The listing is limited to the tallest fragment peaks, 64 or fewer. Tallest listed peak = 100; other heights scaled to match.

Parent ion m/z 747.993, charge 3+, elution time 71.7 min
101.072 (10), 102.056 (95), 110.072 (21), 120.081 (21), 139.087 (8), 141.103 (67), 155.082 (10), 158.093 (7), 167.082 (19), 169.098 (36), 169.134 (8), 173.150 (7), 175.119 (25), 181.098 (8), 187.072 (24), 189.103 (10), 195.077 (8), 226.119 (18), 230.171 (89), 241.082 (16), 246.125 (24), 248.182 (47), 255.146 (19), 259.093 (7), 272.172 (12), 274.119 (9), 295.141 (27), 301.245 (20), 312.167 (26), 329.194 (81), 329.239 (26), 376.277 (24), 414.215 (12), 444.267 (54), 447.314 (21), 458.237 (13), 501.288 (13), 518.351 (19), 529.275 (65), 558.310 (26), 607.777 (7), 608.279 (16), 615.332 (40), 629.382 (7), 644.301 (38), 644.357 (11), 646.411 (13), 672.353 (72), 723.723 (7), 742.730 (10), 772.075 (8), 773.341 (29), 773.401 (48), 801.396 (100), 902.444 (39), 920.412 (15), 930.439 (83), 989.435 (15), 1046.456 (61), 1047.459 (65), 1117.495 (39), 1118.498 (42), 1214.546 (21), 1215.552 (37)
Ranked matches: {"(+229.16)-VDGGGGEEPAGS(+79.97)FEDAEGPR": "99%"}
Modified residues: a TMT 6/10/11-plex tag on the N-terminus and phosphorylation on S12 | Elemental formula: C87[13C]4H138N24[15N]O39P | Theoretical neutral mass: 2240.9426 Da | Share of listed intensity explained: 80% | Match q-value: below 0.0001 | Observed mass: 2240.957 Da | Residues the ladder does not order: P9-S12
Marked peaks: 102.056: E immonium; 120.081: F immonium; 141.103: int PA-CO; 155.082: int GP; 158.093: y1-NH3; 169.098: int PA; 175.119: y1; 187.072: int GE; 226.119: int PAG; 230.171: tag ion; 241.082: int EE-H2O; 255.146: y2-NH3; 259.093: int EE; 272.172: y2; 301.245: a1; 312.167: y3-NH3; 329.194: y3; 329.239: b1; 444.267: b2; 458.237: y4; 501.288: b3; 529.275: y5; 558.310: b4; 607.777: y12-H3PO4 2+; 615.332: b5; 644.301: y6; 644.357: a6; 672.353: b6; 773.341: y7; 773.401: a7; 801.396: b7; 902.444: a8; 920.412: y8; 930.439: b8; 989.435: y9-H3PO4; 1046.456: y10-H3PO4; 1047.459: y10-H3PO4 13C; 1117.495: y11-H3PO4; 1118.498: y11-H3PO4 13C; 1214.546: y12-H3PO4

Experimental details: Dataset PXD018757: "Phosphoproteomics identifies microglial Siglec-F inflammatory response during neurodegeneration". The biological material was derived from Mus musculus. The sample: method: TMT labelled, phosphopeptide enrichment, LC-MS/MS. Enzyme: trypsin. Dissociation method: HCD.